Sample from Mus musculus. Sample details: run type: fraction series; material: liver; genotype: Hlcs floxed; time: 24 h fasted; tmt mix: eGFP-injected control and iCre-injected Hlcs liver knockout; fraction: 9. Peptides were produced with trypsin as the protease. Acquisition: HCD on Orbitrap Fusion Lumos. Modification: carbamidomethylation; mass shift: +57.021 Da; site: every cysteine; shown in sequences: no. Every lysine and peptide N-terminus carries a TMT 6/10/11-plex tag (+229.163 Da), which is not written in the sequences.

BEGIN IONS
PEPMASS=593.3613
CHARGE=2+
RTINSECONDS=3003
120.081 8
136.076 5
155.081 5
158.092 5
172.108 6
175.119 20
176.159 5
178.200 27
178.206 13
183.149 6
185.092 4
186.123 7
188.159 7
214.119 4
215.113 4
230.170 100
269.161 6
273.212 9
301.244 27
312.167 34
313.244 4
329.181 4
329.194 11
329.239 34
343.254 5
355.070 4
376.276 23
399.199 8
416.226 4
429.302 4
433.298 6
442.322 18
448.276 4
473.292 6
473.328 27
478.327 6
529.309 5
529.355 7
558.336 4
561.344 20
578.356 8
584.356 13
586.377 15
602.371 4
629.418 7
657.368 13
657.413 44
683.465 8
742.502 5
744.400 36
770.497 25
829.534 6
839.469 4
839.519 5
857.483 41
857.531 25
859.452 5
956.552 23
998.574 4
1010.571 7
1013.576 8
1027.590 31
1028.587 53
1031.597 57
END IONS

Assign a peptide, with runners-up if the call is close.
VLSGALSPGR (prob. 0.99)

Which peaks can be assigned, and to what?
| m/z | ion |
|---|---|
| 155.081 | internal PG |
| 158.092 | y(1)-NH3 |
| 175.119 | y(1) |
| 185.092 | internal SP |
| 215.113 | y(2)-NH3 |
| 230.170 | cleaved tag |
| 301.244 | a(1) |
| 312.167 | y(3)-NH3 |
| 329.181 | internal LSGA |
| 329.194 | y(3) |
| 329.239 | b(1) |
| 399.199 | y(4)-NH3 |
| 416.226 | y(4) |
| 442.322 | b(2) |
| 529.309 | y(5) |
| 529.355 | b(3) |
| 584.356 | precursor-H2O(2+) |
| 586.377 | b(4) |
| 629.418 | a(5) |
| 657.368 | y(7) |
| 657.413 | b(5) |
| 742.502 | a(6) |
| 744.400 | y(8) |
| 770.497 | b(6) |
| 829.534 | a(7) |
| 839.469 | y(9)-H2O |
| 839.519 | b(7)-H2O |
| 857.483 | y(9) |
| 857.531 | b(7) |